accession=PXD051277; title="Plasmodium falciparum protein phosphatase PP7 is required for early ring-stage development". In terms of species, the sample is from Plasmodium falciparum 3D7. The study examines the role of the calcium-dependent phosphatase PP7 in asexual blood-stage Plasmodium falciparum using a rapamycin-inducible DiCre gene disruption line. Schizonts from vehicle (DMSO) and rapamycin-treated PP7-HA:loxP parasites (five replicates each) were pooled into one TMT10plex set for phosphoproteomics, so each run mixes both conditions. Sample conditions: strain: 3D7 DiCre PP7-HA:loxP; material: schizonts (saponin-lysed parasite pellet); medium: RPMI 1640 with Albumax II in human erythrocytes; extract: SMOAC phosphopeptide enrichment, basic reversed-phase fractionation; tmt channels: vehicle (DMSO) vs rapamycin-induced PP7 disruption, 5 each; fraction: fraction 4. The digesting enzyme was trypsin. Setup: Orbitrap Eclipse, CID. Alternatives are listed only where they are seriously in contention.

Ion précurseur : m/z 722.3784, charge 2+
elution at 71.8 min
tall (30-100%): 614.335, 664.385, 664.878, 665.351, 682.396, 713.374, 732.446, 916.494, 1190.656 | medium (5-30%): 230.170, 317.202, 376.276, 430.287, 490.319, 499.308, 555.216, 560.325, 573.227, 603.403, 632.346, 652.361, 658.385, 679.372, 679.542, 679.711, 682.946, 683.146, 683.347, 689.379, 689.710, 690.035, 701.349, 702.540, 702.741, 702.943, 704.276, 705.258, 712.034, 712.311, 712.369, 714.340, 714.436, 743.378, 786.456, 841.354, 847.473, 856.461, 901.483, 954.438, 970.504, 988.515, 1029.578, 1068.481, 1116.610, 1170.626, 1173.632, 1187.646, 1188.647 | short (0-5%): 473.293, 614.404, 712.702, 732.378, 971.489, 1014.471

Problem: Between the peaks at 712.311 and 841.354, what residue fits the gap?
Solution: The difference is 129.043, which corresponds to glutamate (E), residue mass 129.043.

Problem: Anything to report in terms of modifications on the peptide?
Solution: Yes (a TMT 6/10/11-plex tag on the N-terminus, phosphorylation on S3 and a TMT 6/10/11-plex tag on K8).

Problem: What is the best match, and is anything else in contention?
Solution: (tmt)-SLS(ph)DEINK(tmt)
Conf.: very high, 99%

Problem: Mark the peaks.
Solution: 732.446 y4, 614.335 b4-H3PO4, 916.494 y6-H3PO4, 713.374 precursor-H2O 2+, 847.473 y5, 603.403 y3, 490.319 y2, 499.308 b3-H3PO4, 1029.578 y7-H3PO4, 743.378 b5-H3PO4, 376.276 y1, 230.170 intact tag, 970.504 b7-H3PO4, 430.287 b2, 714.436 y4-H2O, 712.311 b4, 856.461 b6-H3PO4, 317.202 b1, 954.438 b6, 841.354 b5, 1068.481 b7, 1014.471 y6, 473.293 y2-NH3

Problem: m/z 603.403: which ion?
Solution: Assignment for m/z 603.403: y3, i.e. the last 3 residues (INK), charge 1+.

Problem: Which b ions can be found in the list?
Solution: b1, b2, b4, b5, b6 and b7.